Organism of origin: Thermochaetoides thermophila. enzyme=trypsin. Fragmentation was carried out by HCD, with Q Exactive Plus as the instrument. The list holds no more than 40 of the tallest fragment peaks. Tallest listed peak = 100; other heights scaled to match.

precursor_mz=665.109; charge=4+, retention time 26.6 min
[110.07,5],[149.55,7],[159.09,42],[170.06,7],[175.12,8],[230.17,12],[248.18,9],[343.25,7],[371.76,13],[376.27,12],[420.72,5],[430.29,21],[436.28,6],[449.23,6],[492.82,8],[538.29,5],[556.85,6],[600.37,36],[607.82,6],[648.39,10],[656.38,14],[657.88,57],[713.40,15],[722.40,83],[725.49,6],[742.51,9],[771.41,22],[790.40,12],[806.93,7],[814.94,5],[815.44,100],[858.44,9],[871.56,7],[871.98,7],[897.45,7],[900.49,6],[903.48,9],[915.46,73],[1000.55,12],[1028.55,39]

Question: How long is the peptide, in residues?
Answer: Its length is 19 residues.

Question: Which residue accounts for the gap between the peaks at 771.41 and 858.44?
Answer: Subtraction gives 87.03, which matches the residue mass of serine (S) (87.03).

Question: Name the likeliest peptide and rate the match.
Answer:
- [TMT6plex]-ISPEDSGLWEDSQIEPLK[TMT6plex]R 99%

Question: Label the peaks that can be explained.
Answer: 815.44 [y11++], 722.40 [y10++], 915.46 [b7], 657.88 [y9++], 159.09 [imm. W], 1028.55 [b8], 600.37 [y8++], 771.41 [b5], 430.29 [b2], 713.40 [y10-H2O++], 656.38 [b4], 371.76 [y4++], 230.17 [cleaved tag], 1000.55 [a8], 742.51 [y4], 858.44 [b6], 492.82 [y6++], 175.12 [y1], 343.25 [b1], 806.93 [y11-NH3++], 871.98 [y12++], 897.45 [b7-H2O], 871.56 [y5], 900.49 [y13++], 725.49 [y4-NH3], 436.28 [y5++], 556.85 [y7++]

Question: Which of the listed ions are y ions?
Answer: y1, y4, y5, y6, y7, y8, y9, y10, y11, y12 and y13.

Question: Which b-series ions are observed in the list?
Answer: b1, b2, b4, b5, b6, b7 and b8.

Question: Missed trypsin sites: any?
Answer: 1: after K18.